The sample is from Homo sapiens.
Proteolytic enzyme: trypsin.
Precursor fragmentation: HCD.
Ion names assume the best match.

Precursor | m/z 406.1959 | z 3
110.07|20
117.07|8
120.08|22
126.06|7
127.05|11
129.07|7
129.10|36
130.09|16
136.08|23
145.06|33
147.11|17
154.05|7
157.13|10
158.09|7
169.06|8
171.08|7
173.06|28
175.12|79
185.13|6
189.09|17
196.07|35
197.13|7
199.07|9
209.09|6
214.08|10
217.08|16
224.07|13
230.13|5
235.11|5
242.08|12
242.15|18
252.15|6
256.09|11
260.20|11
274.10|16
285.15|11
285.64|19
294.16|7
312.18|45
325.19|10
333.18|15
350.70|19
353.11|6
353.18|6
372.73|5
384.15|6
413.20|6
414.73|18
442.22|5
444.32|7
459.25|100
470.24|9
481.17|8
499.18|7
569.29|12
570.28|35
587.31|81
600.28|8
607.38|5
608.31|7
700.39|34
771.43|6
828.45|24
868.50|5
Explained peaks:
| m/z | ion |
|---|---|
| 175.12 | y1 +R |
| 312.18 | y2 +H |
| 459.25 | y3 +F |
| 230.13 | y3^2 |
| 587.31 | y4 +Q |
| 700.39 | y5 +L |
| 350.70 | y5^2 |
| 771.43 | y6 +A |
| 828.45 | y7 +G |
| 414.73 | y7^2 |
| 173.06 | b2 +N[+0.9840]G |
| 158.09 | y1-NH3 |
| 442.22 | y3-NH3 |
| 569.29 | y4-H2O |
| 570.28 | y4-NH3 |
| 285.64 | y4-NH3^2 |
| 470.24 | y8-H2O^2 |
| 242.08 | b3-H2O |
| 499.18 | b6-H2O |
| 145.06 | a2 |
| 129.07 | int GA |
| 157.13 | int AL-CO |
| 185.13 | int AL |
| 189.09 | int SE-CO |
| 199.07 | int SE-H2O |
| 217.08 | int SE |
| 242.15 | int LQ |
| 256.09 | int GSE-H2O |
| 274.10 | int GSE |
| 413.20 | int QFH |
| 110.07 | Imm-H |
| 120.08 | Imm-F |
Potential peptides:
#1 N[+0.9840]GSEGALQFHR [0.99]
PTMs: deamidation on N1 | Molecular formula: C51H77N17O18 | Bonds covered: 8 of 10 | Source protein: Vasoactive intestinal polypeptide receptor 2 (VIPR2, P41587) | Taxon: Homo sapiens | Order not fixed by the main ion series: N1-G2, S3-E4